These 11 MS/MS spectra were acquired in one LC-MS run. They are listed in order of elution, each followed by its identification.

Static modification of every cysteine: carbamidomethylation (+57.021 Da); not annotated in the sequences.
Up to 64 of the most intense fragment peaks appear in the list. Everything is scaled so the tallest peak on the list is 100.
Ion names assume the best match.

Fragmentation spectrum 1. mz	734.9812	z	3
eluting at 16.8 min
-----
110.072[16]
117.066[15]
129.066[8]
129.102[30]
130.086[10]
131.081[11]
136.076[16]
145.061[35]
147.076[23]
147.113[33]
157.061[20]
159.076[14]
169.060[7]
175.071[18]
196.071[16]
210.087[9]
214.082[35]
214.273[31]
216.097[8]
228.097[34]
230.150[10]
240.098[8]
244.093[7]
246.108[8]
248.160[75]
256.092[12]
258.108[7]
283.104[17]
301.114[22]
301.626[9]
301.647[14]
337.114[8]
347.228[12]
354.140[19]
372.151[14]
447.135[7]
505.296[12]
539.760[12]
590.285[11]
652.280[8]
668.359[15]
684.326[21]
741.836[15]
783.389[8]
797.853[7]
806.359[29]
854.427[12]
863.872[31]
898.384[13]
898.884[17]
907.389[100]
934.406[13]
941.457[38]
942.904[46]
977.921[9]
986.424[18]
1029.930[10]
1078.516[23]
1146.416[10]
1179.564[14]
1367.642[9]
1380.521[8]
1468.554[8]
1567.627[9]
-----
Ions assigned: 907.389 y17(2+), 248.160 y2, 942.904 y18(2+), 941.457 y9, 145.061 b2, 214.082 b3-H2O, 228.097 internal SSA-H2O, 147.113 y1, 863.872 y16(2+), 129.102 y1-H2O, 806.359 y15(2+), 147.076 internal SS-CO, 1078.516 y10, 301.114 b4-H2O, 684.326 y13(2+), 157.061 internal SS-H2O, 986.424 y19(2+), 175.071 internal SS, 898.884 y17-H2O(2+)+i, 110.072 Imm-H, 136.076 Imm-Y, 668.359 y6, 117.066 a2, 741.836 y14(2+), 159.076 internal SA, 1179.564 y11, 372.151 b5-H2O, 898.384 y17-H2O(2+), 505.296 y5, 347.228 y3, 854.427 y8, 539.760 y10(2+), 590.285 y11(2+), 131.081 internal SA-CO, 130.086 y1-NH3, 230.150 y2-H2O, 1029.930 y20(2+), 1367.642 y13, 783.389 y7, 246.108 internal SSA, 797.853 y15-NH3(2+), 447.135 internal SDED
Proposed sequence: GSSSASDEDSTTHSADYSAVTK
P(correct): 0.99

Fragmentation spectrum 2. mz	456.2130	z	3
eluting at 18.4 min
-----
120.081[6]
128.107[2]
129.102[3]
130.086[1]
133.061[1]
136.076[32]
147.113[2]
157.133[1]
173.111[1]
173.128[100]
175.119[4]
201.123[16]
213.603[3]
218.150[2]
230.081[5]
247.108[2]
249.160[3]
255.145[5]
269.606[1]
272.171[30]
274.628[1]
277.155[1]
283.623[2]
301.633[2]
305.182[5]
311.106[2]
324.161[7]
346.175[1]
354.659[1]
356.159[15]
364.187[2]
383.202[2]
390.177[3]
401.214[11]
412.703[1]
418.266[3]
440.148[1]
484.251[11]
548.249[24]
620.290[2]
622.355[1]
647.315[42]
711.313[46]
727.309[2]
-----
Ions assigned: 201.123 y2-NH3, 120.081 Imm-F, 305.182 y3, 418.266 y4, 129.102 y1-H2O, 218.150 y2, 147.113 y1, 622.355 y6, 130.086 y1-NH3
Proposed sequence: NDRDEDGFISAK
P(correct): 0.90

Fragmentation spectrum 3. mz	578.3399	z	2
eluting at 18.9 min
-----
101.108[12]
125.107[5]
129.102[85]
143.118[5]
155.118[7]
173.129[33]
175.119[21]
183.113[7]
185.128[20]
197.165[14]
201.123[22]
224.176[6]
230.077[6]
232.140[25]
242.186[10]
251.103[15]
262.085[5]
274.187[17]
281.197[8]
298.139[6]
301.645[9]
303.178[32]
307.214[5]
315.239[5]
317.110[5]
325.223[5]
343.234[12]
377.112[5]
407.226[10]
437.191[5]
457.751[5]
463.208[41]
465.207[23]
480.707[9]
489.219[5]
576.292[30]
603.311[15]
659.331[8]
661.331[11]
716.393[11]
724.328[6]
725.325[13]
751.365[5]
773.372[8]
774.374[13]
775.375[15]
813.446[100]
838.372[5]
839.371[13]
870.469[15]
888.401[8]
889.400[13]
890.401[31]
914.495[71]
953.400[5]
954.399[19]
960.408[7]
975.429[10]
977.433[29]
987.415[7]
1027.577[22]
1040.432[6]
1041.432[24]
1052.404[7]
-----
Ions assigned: 813.446 y7, 914.495 y8, 1027.577 y9, 175.119 y1, 274.187 y2, 603.311 y5, 343.234 b3, 101.108 a1, 716.393 y6, 242.186 b2, 407.226 y7(2+), 224.176 b2-H2O, 457.751 y8(2+), 315.239 a3, 325.223 b3-H2O
Proposed sequence: KITPIAEEVR
P(correct): 0.99

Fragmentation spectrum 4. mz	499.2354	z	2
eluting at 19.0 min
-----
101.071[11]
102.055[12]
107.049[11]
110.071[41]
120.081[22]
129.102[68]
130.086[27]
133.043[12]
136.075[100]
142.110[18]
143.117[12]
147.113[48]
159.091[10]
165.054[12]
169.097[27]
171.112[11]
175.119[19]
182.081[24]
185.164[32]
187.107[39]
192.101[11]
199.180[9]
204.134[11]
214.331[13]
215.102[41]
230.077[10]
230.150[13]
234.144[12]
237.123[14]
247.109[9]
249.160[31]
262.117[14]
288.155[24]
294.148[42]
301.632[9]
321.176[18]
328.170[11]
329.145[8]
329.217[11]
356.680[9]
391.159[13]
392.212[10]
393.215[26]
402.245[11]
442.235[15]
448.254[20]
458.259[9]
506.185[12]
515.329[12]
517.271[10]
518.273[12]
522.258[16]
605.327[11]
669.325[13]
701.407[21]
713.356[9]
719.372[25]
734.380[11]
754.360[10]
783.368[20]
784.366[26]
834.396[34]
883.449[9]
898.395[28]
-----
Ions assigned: 129.102 y1-H2O, 147.113 y1, 294.148 y2, 215.102 b2, 187.107 a2, 834.396 y7-CH4SO, 898.395 y7, 130.086 y1-NH3, 393.215 y3, 719.372 y6-CH4SO, 120.081 Imm-F, 783.368 y6, 522.258 y4, 230.150 y2-CH4SO, 669.325 y5, 391.159 internal NFE, 102.055 Imm-E, 506.185 internal DNFE, 605.327 y5-CH4SO, 329.217 y3-CH4SO, 458.259 y4-CH4SO, 329.145 b3
Proposed sequence: VDNFEVM(ox)K
P(correct): 0.99

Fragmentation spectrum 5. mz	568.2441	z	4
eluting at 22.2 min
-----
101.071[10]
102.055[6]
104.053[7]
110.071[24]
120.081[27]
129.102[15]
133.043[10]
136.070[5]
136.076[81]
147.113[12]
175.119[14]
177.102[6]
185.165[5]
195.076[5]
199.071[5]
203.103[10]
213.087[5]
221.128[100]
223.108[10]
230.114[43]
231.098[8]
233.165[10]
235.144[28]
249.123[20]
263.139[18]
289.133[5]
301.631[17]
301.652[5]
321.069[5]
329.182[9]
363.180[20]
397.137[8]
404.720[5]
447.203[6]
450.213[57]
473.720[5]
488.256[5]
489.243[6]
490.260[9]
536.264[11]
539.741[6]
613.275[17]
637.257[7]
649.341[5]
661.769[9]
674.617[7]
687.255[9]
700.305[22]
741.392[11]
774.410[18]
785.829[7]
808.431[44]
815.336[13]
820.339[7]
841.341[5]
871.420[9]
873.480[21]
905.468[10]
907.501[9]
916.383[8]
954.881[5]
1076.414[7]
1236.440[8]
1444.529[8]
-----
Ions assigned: 221.128 a2, 136.076 Imm-Y, 450.213 y4, 120.081 Imm-F, 110.071 Imm-H, 700.305 y6, 249.123 b2, 363.180 y3, 613.275 y5, 175.119 y1, 815.336 y7, 133.043 Imm-C(cam), 687.255 y11(2+), 916.383 y8, 1236.440 y10, 1444.529 y12, 785.829 b13(2+), 1076.414 y9, 820.339 b14-H2O(2+), 104.053 Imm-M, 674.617 y17(3+), 489.243 internal FINN, 954.881 y16(2+), 321.069 internal CC, 289.133 y2-NH3
Proposed sequence: TFINNHVAHCCTDSYSGMR
P(correct): 0.99

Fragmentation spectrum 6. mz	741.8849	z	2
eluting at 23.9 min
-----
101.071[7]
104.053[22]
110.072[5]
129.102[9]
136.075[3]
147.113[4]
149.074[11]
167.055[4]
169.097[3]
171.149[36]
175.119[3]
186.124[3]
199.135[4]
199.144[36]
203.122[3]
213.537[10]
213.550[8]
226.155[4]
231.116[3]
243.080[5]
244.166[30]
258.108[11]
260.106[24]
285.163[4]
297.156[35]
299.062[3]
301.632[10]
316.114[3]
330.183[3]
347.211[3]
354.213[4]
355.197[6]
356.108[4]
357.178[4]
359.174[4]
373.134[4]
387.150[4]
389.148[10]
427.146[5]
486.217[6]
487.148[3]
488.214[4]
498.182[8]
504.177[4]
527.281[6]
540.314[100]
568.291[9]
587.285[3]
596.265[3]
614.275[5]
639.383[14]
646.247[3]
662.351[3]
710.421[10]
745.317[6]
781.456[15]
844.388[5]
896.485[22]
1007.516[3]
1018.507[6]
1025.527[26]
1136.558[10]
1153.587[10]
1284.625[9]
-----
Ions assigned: 540.314 y5, 199.144 b2, 171.149 a2, 297.156 internal PAQ, 244.166 y2, 1025.527 y10, 260.106 internal MQ, 896.485 y9, 104.053 Imm-M, 781.456 y8, 639.383 y6, 258.108 internal QE, 710.421 y7, 389.148 internal MQE, 1153.587 y11, 1136.558 y11-NH3, 129.102 y1-H2O, 568.291 y11-H2O(2+), 1284.625 y12, 101.071 Imm-Q, 355.197 y3-NH3, 844.388 b8, 373.134 internal QED, 359.174 internal VMQ, 147.113 y1, 354.213 y3-H2O, 488.214 internal VMQE, 226.155 y2-H2O, 357.178 internal DAAV, 504.177 internal MQED, 387.150 internal EDAA, 330.183 b3, 169.097 internal PA, 203.122 internal VM-CO, 231.116 internal VM, 316.114 internal EDA, 587.285 b5, 1007.516 y10-H2O
Proposed sequence: VVMQEDAAVPAQPK
P(correct): 0.99

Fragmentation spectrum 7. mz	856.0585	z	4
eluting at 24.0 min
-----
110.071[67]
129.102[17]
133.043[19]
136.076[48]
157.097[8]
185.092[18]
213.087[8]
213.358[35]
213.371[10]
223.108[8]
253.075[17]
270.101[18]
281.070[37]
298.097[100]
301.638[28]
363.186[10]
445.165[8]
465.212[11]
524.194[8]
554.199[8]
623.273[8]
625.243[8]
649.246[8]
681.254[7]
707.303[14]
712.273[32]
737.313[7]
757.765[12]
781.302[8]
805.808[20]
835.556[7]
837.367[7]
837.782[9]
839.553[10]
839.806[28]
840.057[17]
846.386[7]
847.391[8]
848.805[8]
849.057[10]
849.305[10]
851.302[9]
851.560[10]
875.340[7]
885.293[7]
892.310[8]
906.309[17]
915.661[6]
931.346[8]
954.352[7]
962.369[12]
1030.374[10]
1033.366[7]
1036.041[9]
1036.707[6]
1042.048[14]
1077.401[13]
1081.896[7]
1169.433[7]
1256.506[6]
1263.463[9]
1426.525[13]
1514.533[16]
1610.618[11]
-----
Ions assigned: 298.097 b2, 110.071 Imm-H, 136.076 Imm-Y, 712.273 y6, 805.808 y14(2+), 133.043 a1, 270.101 a2, 185.092 internal PS, 906.309 b14(2+), 129.102 y1-H2O, 1514.533 b12, 1042.048 y26(3+), 1426.525 y12, 1077.401 y9, 962.369 y8, 757.765 b12(2+), 465.212 y4, 1610.618 y14, 851.560 precursor-H2O(4+), 1263.463 y11, 837.782 b13(2+), 649.246 internal PSYGED, 157.097 internal PS-CO, 445.165 internal HFC, 625.243 y5, 213.087 internal PD, 875.340 y7, 954.352 y16(2+), 885.293 b7
Proposed sequence: CHPDMEDGCQHFCHPSYGEDSYSCSCAK
P(correct): 0.90

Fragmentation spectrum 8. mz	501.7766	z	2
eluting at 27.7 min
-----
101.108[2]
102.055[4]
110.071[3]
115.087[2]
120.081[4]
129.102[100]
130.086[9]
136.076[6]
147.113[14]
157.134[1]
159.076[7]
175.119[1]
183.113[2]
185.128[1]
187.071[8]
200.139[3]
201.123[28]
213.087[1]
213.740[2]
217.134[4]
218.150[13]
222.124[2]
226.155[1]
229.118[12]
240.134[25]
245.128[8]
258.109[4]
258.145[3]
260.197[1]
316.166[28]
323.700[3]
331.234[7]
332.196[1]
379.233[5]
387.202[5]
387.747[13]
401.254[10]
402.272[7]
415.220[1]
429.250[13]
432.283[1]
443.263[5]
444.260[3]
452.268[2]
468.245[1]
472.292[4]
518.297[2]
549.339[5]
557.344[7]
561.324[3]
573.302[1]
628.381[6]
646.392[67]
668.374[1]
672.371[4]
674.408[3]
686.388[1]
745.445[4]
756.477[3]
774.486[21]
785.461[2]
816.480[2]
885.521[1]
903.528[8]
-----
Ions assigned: 129.102 y1-H2O, 147.113 y1, 130.086 y1-NH3, 187.071 b2, 159.076 a2, 331.234 y3, 258.109 b3, 102.055 Imm-E, 745.445 y7, 444.260 y9(2+), 674.408 y6, 561.324 y5, 816.480 y8, 101.108 Imm-K, 260.197 y2, 432.283 y4
Proposed sequence: DAAAIETAIK
P(correct): 0.90

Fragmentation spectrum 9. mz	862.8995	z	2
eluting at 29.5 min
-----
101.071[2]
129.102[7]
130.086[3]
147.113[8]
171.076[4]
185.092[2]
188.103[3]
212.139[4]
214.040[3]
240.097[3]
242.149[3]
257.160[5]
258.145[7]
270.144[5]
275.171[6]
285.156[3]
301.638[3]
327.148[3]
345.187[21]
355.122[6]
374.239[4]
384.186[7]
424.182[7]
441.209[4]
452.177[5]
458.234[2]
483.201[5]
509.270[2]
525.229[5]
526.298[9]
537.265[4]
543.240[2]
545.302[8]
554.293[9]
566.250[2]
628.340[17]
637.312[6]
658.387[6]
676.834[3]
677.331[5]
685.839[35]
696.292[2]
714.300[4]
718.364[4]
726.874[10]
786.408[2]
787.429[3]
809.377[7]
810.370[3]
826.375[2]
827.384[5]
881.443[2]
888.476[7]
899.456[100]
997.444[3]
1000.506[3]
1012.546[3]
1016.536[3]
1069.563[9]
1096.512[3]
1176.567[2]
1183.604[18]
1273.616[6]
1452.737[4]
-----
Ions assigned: 685.839 y12(2+), 545.302 y5, 147.113 y1, 888.476 y8, 129.102 y1-H2O, 258.145 y2-NH3, 424.182 a4, 275.171 y2, 355.122 b3, 658.387 y6, 1273.616 y11, 637.312 y11(2+), 452.177 b4, 257.160 y2-H2O, 483.201 internal PPCQ, 677.331 y12-NH3(2+), 374.239 y3, 285.156 internal LGN, 130.086 y1-NH3, 1016.536 y9, 787.429 y7, 240.097 b2, 676.834 y12-H2O(2+), 1176.567 y10, 101.071 Imm-Q
Proposed sequence: (pyro)-QQDPPCQTELGNVQK
P(correct): 0.99

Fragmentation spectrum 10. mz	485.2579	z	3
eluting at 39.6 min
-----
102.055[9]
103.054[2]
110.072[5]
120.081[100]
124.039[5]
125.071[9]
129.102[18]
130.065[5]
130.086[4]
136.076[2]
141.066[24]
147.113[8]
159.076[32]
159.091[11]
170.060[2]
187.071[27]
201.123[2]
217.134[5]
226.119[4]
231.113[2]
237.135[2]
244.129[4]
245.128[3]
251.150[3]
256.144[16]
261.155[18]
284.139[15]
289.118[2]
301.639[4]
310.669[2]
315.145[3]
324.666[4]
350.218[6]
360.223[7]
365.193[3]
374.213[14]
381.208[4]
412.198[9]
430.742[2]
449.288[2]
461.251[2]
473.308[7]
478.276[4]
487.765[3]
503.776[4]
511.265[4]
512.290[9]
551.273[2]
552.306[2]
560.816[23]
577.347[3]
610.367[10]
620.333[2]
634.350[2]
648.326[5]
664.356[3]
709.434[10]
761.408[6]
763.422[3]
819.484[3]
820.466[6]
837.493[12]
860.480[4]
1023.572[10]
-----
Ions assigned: 120.081 Imm-F, 159.076 a2, 187.071 b2, 560.816 y9(2+), 129.102 y1-H2O, 261.155 y2, 256.144 internal PW-CO, 284.139 internal PW, 374.213 y9(3+), 837.493 y7, 159.091 Imm-W, 709.434 y6, 610.367 y5, 1023.572 y8, 412.198 internal PWQ, 512.290 y8(2+), 102.055 Imm-E, 147.113 y1, 473.308 y4, 360.223 y3, 350.218 internal VHL, 761.408 internal PWQVHL, 820.466 y7-NH3, 217.134 internal FP-CO, 648.326 internal PWQVH, 110.072 Imm-H, 244.129 y2-NH3, 130.086 y1-NH3, 503.776 y8-NH3(2+), 511.265 internal PWQV, 478.276 internal QVHL, 245.128 internal FP, 315.145 internal WQ, 365.193 internal QVH, 251.150 internal HL, 449.288 internal VHLV, 634.350 y10(2+), 551.273 internal WQVH, 237.135 internal VH, 552.306 y9-NH3(2+)
Proposed sequence: GEFPWQVHLVNK
P(correct): 0.99

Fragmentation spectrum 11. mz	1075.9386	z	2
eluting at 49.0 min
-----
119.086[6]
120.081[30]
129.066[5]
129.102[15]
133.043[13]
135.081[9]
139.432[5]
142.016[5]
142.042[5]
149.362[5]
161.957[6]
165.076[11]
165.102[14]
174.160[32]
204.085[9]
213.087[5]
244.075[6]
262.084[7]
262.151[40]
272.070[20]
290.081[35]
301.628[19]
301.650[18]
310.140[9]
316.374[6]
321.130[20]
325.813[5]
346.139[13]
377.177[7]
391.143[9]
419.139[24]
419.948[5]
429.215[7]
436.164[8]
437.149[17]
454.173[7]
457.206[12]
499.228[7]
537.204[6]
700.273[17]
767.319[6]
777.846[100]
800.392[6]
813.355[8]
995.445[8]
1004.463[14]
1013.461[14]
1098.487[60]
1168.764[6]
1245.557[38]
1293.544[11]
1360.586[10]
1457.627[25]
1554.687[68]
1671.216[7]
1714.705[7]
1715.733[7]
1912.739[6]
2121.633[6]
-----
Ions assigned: 777.846 y13(2+), 1554.687 y13, 1098.487 y9, 262.151 y2, 1245.557 y10, 290.081 b2, 120.081 Imm-F, 1457.627 y12, 419.139 b3-H2O, 272.070 b2-H2O, 437.149 b3, 700.273 y5, 133.043 Imm-C(cam), 457.206 internal PPDF, 1360.586 y11, 310.140 internal PPD, 813.355 y6, 262.084 a2, 1714.705 y14, 377.177 y3, 537.204 y4, 213.087 internal PD
Proposed sequence: ECFCPPDFPSTIYCDSR
P(correct): 0.99

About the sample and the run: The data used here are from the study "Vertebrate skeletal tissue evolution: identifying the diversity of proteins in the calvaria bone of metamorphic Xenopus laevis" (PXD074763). Sample: Xenopus laevis. Stage NF60 calvaria cleaned with collagenase/trypsin and dried, chondroitinase-treated, then extracted sequentially with 4 M guanidine (E1) and 0.5 M EDTA (E2). SP3 cleanup and trypsin digestion, reversed-phase nanoLC on UltiMate 3000 with Q Exactive HF-X, HCD. Conditions of this sample: material: calvaria bone (frontoparietal); time: stage NF60 (metamorphic tadpole). Protease: trypsin. Fragmentation by HCD; spectra measured on Q Exactive HF-X.